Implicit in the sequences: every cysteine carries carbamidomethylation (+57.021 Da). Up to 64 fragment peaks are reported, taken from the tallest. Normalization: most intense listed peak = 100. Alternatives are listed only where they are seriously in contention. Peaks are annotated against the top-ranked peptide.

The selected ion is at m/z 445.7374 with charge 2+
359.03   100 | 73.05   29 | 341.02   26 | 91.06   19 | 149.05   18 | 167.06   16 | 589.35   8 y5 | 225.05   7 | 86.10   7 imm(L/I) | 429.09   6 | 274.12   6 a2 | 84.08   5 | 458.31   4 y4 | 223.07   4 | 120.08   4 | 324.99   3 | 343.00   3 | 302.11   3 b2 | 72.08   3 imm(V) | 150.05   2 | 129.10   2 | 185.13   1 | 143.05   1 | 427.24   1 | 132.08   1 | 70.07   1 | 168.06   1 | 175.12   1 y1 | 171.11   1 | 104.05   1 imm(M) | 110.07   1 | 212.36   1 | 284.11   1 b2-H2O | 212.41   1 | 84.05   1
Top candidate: DWMAVIR
How sure: 45%
Close rivals: something unlisted, 55%

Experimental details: Biological source: Homo sapiens. Experimental condition: strain: HK-2; material: cells; treatment: sodium oxalate. Protease for the digest: trypsin. MS2 spectra: HCD, acquired on Q Exactive.